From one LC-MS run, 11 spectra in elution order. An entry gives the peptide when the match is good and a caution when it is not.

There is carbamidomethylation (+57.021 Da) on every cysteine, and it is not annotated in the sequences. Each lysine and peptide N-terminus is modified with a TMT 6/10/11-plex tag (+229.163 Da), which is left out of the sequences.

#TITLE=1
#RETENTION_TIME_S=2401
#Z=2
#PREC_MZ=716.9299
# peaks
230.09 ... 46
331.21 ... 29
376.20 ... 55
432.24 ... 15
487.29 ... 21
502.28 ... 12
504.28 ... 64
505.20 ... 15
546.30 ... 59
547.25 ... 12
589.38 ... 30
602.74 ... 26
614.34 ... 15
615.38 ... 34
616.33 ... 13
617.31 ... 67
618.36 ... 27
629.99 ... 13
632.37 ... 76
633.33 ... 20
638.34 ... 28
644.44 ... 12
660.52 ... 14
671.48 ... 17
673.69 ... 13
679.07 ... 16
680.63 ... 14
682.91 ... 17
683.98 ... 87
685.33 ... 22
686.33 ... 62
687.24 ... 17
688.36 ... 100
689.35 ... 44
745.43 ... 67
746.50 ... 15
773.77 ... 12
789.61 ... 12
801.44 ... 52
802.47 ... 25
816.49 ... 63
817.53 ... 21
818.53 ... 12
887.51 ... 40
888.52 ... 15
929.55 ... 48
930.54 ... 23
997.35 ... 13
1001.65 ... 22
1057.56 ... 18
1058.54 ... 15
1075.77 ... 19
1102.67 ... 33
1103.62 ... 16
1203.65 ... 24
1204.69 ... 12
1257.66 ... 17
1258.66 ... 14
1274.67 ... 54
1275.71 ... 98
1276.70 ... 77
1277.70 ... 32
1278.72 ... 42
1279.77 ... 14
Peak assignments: y1 = 376.20; y2 = 504.28; y3 = 632.37; y4 = 745.43; y5 = 816.49; y6 = 887.51; y7 = 1001.65; y8 = 1102.67; b1 = 331.21; b2 = 432.24; b3 = 546.30; b4 = 617.31; b5 = 688.36; b6 = 801.44; b7 = 929.55; b8 = 1057.56; y2-NH3 = 487.29; y3-H2O = 614.34; y3-NH3 = 615.38; y2 M+1 = 505.20; b3 M+1 = 547.25; y3-NH3 M+1 = 616.33; b4 M+1 = 618.36; y3 M+1 = 633.33; b5 M+1 = 689.35; y4 M+1 = 746.50; b6 M+1 = 802.47; y5 M+1 = 817.53; y6 M+1 = 888.52; b7 M+1 = 930.54; b8 M+1 = 1058.54; y8 M+1 = 1103.62
First choice: TTNAALQQK, 99%
From protein: Uncharacterized protein (PECAL_6P11630, A0A8J2SSY2)

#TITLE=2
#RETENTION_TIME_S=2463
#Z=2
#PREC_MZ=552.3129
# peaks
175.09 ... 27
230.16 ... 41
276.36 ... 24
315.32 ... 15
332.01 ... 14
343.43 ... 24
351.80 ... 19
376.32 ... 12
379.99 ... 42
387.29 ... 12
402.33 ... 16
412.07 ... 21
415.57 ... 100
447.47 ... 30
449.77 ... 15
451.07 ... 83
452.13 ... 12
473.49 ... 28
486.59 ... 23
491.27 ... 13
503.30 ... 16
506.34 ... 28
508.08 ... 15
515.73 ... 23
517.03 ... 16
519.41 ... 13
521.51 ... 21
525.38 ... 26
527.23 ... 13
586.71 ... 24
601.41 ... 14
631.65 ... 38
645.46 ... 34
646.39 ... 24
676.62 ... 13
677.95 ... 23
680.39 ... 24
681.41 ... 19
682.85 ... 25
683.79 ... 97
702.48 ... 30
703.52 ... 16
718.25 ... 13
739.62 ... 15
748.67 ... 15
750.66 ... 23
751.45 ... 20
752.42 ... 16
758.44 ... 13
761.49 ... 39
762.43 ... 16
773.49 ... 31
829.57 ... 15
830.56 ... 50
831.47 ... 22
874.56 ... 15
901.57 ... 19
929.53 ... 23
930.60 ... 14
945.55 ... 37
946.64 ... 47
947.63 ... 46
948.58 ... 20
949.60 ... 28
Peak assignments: y1 = 175.09; y4 = 402.33; y5 = 473.49; y6 = 601.41; y7 = 761.49; b1 = 343.43; b2 = 503.30; b3 = 631.65; b4 = 702.48; b5 = 773.49; b6 = 830.56; b7 = 929.53; a1 = 315.32; b4 M+1 = 703.52; y7 M+1 = 762.43; b6 M+1 = 831.47; b7 M+1 = 930.60
First choice: LCQAAGVR, 99%
From protein: Thioredoxin domain-containing protein (PECAL_6P08230, A0A8J2SZW6)

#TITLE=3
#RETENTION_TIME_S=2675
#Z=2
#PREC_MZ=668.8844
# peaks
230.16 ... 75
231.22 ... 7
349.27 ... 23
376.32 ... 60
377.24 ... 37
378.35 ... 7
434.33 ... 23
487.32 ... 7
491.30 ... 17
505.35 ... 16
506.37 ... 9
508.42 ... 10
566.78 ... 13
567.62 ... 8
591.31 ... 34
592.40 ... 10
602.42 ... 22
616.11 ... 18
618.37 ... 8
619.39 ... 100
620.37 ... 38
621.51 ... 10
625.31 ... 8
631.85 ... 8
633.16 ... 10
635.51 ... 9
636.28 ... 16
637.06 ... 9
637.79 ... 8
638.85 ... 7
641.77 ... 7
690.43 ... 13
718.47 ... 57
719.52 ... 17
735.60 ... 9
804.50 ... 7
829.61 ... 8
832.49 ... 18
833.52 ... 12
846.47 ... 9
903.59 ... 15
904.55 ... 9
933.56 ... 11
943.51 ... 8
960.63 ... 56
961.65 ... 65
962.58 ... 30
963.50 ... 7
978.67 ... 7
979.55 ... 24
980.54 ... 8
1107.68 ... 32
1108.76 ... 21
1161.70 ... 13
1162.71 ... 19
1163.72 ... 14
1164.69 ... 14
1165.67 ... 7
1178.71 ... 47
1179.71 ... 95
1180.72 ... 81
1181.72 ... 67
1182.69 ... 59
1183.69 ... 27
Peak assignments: y1 = 376.32; y2 = 505.35; y4 = 718.47; y5 = 846.47; y6 = 903.59; y7 = 960.63; b2 = 434.33; b3 = 491.30; b6 = 832.49; b7 = 961.65; y2-H2O = 487.32; a1 = 349.27; a5 = 690.43; a6 = 804.50; a7 = 933.56; y3-NH3 or b4-NH3 = 602.42; y3 or b4 = 619.39; y4 M+1 = 719.52; b6 M+1 = 833.52; y6 M+1 = 904.55; b7 M+1 = 962.58
First choice: FGGQVNEK, 99%

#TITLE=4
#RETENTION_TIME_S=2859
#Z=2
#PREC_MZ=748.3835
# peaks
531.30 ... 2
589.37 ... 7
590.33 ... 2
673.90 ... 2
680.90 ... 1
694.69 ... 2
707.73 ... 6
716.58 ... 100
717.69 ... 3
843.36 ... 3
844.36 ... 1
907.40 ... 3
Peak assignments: y5 = 589.37; b3 = 531.30; b6 = 907.40; y5 M+1 = 590.33
First choice: TAEM(+15.99)NDLTSLR, 60%

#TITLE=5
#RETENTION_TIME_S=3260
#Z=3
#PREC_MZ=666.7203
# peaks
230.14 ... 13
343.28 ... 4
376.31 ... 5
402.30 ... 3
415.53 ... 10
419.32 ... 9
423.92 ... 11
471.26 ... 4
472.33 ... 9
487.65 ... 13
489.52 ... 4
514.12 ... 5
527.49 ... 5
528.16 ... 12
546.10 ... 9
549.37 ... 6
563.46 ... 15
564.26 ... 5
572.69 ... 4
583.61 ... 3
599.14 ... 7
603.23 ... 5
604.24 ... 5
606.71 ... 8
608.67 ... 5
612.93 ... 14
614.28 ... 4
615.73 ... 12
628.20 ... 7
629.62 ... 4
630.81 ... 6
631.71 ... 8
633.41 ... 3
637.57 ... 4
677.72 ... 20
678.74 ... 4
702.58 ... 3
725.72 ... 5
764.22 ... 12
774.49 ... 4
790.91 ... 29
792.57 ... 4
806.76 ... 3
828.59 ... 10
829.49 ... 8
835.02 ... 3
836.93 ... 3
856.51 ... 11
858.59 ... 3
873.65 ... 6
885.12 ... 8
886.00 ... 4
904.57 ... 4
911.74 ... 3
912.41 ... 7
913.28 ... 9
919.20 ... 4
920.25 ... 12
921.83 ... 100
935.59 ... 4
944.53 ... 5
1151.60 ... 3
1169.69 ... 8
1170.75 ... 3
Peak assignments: y3 = 419.32; y6 = 774.49; y7 = 873.65; y8 = 944.53; y10 = 1169.69; y11^2+ = 764.22; y12^2+ = 828.59; b1 = 343.28; b2 = 472.33; b3^2+ = 415.53; b6^2+ = 563.46; b7^2+ = 612.93; b8^2+ = 677.72; b10^2+ = 790.91; y3-NH3 = 402.30; b5^2+ or y9-H2O^2+ = 528.16; y10 M+1 = 1170.75
First choice: LEKPQAVEPEMLR, 99%
From protein: Pyruvate kinase (PCAL00307_LOCUS4933, A0A7S4E471)

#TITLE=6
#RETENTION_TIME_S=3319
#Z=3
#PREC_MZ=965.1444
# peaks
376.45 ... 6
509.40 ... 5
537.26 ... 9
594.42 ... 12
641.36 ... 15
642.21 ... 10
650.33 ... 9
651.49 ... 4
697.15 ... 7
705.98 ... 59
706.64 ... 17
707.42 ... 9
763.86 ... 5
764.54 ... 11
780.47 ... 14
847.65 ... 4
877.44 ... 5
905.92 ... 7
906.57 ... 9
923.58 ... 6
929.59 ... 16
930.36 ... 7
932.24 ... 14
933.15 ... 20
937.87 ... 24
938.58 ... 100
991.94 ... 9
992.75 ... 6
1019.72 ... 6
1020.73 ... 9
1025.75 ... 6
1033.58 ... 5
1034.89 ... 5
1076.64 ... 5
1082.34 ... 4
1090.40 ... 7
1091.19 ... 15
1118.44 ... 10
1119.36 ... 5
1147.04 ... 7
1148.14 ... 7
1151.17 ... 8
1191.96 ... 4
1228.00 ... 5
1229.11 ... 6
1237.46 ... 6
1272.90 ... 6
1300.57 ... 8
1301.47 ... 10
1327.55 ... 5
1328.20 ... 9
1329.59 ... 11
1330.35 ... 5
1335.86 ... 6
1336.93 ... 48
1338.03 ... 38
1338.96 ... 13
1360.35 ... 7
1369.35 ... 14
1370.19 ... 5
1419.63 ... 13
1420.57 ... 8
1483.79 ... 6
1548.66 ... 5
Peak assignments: y1 = 376.45; y3 = 594.42; y5 = 780.47; y9^2+ = 641.36; y10^2+ = 705.98; y13^2+ = 877.44; y14^2+ = 905.92; y16^2+ = 991.94; b3 = 537.26; b4 = 650.33; b5 = 764.54; b12 = 1483.79; y7-H2O = 1019.72; y7-NH3 = 1020.73; b4 M+1 = 651.49
First choice: GSYLNM(+15.99)TAGNNDEMITRGEFAK, 99%

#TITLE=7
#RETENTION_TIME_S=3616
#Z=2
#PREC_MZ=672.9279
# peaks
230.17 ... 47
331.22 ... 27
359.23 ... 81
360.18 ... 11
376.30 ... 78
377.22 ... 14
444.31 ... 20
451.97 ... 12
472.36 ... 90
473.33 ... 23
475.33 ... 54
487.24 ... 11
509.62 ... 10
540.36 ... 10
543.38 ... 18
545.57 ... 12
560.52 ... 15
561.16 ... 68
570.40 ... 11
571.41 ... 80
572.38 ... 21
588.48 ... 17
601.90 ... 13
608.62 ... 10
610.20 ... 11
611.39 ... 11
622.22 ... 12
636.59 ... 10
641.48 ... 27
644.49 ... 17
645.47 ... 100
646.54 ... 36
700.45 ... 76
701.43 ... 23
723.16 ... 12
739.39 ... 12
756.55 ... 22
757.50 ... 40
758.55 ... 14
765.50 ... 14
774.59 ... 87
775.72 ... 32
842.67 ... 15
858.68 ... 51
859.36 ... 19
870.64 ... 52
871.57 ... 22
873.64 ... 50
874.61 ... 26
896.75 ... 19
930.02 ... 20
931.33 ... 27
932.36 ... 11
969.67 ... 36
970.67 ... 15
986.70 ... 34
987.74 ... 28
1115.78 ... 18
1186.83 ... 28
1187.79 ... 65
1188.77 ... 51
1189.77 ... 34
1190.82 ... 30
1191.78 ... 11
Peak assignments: y1 = 376.30; y2 = 475.33; y3 = 588.48; y4 = 645.47; y5 = 774.59; y6 = 873.64; y7 = 986.70; b1 = 359.23; b2 = 472.36; b3 = 571.41; b4 = 700.45; b5 = 757.50; b6 = 870.64; b7 = 969.67; y3-H2O = 570.40; y5-H2O = 756.55; b5-H2O = 739.39; a1 = 331.22; a2 = 444.31; a3 = 543.38; b1 M+1 = 360.18; y1 M+1 = 377.22; b2 M+1 = 473.33; b3 M+1 = 572.38; y4 M+1 = 646.54; b4 M+1 = 701.43; b5 M+1 = 758.55; y5 M+1 = 775.72; b6 M+1 = 871.57; y6 M+1 = 874.61; b7 M+1 = 970.67
First choice: ELVEGLVK, 99%
From protein: Uncharacterized protein (PECAL_2P08000, A0A8J2S8R8)

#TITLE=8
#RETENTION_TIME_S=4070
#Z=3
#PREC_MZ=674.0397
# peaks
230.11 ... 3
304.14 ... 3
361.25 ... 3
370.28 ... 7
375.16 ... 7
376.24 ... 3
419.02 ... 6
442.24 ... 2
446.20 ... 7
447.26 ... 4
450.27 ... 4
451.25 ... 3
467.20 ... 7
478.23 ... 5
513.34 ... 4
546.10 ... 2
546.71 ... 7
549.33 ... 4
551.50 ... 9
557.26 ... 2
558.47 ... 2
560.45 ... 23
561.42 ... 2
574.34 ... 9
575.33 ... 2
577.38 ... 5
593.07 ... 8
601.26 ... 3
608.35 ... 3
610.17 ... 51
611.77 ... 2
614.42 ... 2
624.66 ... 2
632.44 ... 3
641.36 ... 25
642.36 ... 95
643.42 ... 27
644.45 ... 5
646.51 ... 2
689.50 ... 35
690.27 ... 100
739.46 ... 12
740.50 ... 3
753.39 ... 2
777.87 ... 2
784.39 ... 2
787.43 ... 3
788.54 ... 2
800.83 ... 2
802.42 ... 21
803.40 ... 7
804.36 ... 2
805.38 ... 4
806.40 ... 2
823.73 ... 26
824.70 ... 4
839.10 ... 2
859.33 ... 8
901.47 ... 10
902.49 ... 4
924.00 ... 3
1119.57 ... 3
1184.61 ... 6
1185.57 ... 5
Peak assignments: y2 = 304.14; y3 = 375.16; y4 = 446.20; y5 = 574.34; y6 = 689.50; y7 = 802.42; y8 = 901.47; y10 = 1184.61; y10^2+ = 593.07; y11^2+ = 641.36; y12^2+ = 690.27; b3 = 513.34; b4 = 642.36; b5 = 739.46; b8 = 1119.57; b8^2+ = 560.45; b9^2+ = 610.17; b13^2+ = 823.73; y5-NH3 = 557.26; y7-H2O = 784.39; b8-H2O^2+ = 551.50; a4 = 614.42; y5 M+1 = 575.33; b4 M+1 = 643.42; b5 M+1 = 740.50; y7 M+1 = 803.40; y8 M+1 = 902.49
First choice: VLAEPPPWVLDQAAER, 99%
From protein: WH2 domain-containing protein (PCAL00307_LOCUS14412, A0A7S3ZZB3)

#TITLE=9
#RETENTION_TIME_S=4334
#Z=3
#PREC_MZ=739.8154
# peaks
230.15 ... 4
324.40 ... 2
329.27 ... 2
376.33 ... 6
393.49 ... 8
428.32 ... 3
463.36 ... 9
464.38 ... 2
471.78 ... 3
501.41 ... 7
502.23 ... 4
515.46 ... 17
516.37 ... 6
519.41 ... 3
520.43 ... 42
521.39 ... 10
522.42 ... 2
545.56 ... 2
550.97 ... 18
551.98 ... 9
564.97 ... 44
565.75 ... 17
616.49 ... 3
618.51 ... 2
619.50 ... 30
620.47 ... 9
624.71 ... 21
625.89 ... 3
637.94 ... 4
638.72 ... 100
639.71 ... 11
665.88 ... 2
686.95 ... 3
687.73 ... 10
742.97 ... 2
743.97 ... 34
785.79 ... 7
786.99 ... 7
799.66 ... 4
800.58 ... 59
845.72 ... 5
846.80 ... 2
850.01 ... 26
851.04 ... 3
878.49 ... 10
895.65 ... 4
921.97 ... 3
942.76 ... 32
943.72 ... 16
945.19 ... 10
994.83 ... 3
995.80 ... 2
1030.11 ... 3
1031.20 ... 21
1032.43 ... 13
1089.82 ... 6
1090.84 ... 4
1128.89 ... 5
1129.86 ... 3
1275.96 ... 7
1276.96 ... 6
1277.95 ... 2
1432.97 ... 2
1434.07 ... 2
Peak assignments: y1 = 376.33; y2 = 463.36; y3 = 520.43; y4 = 619.50; y6 = 845.72; y7 = 942.76; y7^2+ = 471.78; y8 = 1089.82; y8^2+ = 545.56; y11 = 1432.97; y12^2+ = 895.65; y13^2+ = 945.19; b1 = 329.27; b2 = 428.32; b3 = 785.79; b3^2+ = 393.49; b5^2+ = 515.46; b6 = 1128.89; b6^2+ = 564.97; b7 = 1275.96; b7^2+ = 638.72; b8^2+ = 686.95; b9^2+ = 743.97; b11^2+ = 850.01; b12^2+ = 878.49; b13^2+ = 921.97; y13-H2O^3+ = 624.71; y2 M+1 = 464.38; y3 M+1 = 521.39; y4 M+1 = 620.47; y6 M+1 = 846.80; y7 M+1 = 943.72; y8 M+1 = 1090.84; b6 M+1 = 1129.86; b7 M+1 = 1276.96; y11 M+1 = 1434.07
First choice: VVKPFVFPLLVGSK, 99%

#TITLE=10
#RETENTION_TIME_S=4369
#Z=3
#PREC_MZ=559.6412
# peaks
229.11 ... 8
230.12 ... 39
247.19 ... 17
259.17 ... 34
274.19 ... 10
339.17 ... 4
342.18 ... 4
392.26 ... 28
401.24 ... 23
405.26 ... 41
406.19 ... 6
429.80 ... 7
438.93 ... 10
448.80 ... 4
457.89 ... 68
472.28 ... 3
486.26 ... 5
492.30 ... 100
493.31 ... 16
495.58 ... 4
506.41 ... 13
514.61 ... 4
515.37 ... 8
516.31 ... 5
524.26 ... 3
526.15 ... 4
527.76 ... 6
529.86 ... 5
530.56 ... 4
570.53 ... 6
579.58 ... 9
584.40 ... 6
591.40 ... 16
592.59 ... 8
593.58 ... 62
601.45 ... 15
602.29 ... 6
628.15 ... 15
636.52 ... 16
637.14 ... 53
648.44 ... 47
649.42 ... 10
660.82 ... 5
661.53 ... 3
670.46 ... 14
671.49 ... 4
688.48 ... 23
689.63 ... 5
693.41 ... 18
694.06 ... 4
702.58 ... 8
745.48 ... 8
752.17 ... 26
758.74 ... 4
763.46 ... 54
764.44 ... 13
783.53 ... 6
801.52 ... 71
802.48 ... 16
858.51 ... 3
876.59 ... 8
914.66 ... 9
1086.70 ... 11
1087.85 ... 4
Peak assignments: y2 = 274.19; y3 = 405.26; y4 = 492.30; y5 = 591.40; y6 = 648.44; y7 = 763.46; y8 = 876.59; y8^2+ = 438.93; y9^2+ = 495.58; b2 = 472.28; b3 = 601.45; b4 = 688.48; b5 = 801.52; b6 = 914.66; b6^2+ = 457.89; b7^2+ = 515.37; b8 = 1086.70; b9^2+ = 593.58; b10^2+ = 637.14; b11^2+ = 702.58; b12^2+ = 752.17; y7-H2O = 745.48; y8-H2O = 858.51; y8-H2O^2+ = 429.80; y10-H2O^2+ = 529.86; b4-H2O = 670.46; b5-H2O = 783.53; b6-H2O^2+ = 448.80; b7-H2O^2+ = 506.41; b10-H2O^2+ = 628.15; b11-H2O^2+ = 693.41; y3 M+1 = 406.19; y4 M+1 = 493.31; y5 M+1 = 592.59; b3 M+1 = 602.29; y6 M+1 = 649.42; b4-H2O M+1 = 671.49; b4 M+1 = 689.63; y7 M+1 = 764.44; b5 M+1 = 802.48; b8 M+1 = 1087.85
First choice: ELESLLDGVSMVR, 99%
From protein: Aspartokinase (PCAL00307_LOCUS17379, A0A7S4A302)

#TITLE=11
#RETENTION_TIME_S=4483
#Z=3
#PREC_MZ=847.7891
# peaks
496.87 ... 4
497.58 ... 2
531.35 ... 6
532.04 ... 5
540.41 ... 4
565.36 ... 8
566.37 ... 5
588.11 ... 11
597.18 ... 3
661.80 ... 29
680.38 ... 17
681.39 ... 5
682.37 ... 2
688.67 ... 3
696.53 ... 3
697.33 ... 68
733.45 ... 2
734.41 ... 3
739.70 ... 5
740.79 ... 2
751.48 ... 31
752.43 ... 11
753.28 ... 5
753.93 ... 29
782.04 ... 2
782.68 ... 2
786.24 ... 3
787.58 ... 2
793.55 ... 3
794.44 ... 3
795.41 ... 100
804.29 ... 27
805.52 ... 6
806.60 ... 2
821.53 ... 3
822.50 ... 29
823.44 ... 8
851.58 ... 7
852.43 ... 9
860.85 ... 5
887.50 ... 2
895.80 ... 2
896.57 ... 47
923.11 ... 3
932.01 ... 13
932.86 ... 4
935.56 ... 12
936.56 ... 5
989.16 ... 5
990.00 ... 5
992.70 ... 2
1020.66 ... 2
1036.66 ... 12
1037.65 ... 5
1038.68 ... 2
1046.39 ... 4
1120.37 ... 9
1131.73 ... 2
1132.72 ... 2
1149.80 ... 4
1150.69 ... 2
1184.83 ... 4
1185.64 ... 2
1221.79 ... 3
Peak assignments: y4 = 565.36; y5 = 680.38; y6 = 751.48; y7 = 822.50; y8 = 935.56; y9 = 1036.66; y10 = 1149.80; b5 = 793.55; b7 = 992.70; b7^2+ = 496.87; b8^2+ = 540.41; b10^2+ = 661.80; b11^2+ = 697.33; b12^2+ = 753.93; b13^2+ = 804.29; b16^2+ = 932.01; b17^2+ = 989.16; y6-NH3 = 734.41; b9-H2O^2+ = 588.11; b13-H2O^2+ or b13-NH3^2+ = 795.41; y5 M+1 = 681.39; y6 M+1 = 752.43; y7 M+1 = 823.44; y8 M+1 = 936.56; y9 M+1 = 1037.65; y10 M+1 = 1150.69
First choice: LAHLEAQSLEALTLAADNFER, 99%
From protein: Thioredoxin domain-containing protein (PECAL_1P21310, A0A8J2WXM7)

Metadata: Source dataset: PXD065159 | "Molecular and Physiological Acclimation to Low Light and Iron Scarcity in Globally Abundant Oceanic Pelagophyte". The sample derives from Pelagomonas calceolata. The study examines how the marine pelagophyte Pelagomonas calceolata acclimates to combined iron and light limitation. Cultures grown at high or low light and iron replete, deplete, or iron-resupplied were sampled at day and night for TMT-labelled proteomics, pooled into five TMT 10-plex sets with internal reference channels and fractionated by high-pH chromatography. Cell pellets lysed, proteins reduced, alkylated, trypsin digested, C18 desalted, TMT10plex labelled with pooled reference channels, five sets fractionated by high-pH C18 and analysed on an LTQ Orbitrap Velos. Sample conditions: strain: CCMP1756; material: cells; medium: Aquil synthetic seawater; mixed conditions: iron replete, deplete and resupply at high and low light, day and night, plus pooled reference; fraction: 10. For digestion, trypsin was used. For these measurements the instrument was LTQ Orbitrap Velos and fragmentation was done by CID. Fragment tolerance: 0.5 m/z.